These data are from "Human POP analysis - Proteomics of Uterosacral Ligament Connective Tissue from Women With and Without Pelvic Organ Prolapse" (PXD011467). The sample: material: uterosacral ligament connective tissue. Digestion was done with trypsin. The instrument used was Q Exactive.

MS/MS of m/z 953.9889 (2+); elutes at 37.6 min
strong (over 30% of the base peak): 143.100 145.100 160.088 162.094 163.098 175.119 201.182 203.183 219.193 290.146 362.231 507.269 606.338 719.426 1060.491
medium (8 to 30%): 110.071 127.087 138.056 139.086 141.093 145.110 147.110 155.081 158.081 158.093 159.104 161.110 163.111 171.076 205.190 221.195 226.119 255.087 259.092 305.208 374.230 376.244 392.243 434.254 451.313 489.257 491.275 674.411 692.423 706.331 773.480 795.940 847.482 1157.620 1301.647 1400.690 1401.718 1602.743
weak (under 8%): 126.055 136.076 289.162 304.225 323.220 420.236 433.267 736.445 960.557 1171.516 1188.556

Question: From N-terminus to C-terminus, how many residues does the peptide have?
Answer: It contains 15 residues.

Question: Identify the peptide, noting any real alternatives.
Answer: {"(itraq8)-SDVLQPGAEVTTDDR": "high"}

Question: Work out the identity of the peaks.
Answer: 175.119 y1 | 290.146 y2 | 706.331 y6 | 1060.491 y10 | 1188.556 y11 | 1301.647 y12 | 1400.690 y13 | 392.243 b1 | 507.269 b2 | 606.338 b3 | 719.426 b4 | 847.482 b5 | 158.093 y1-NH3 | 1171.516 y11-NH3 | 489.257 b2-H2O | 226.119 int PGA

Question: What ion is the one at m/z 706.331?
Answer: Identity of m/z 706.331: y6 - the last 6 residues (VTTDDR), charge 1+.

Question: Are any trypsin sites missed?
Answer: It has none.

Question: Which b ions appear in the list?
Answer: b1, b2, b3, b4 and b5.

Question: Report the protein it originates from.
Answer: Protein transport protein Sec24C (SEC24C, P53992), residues 914 to 928.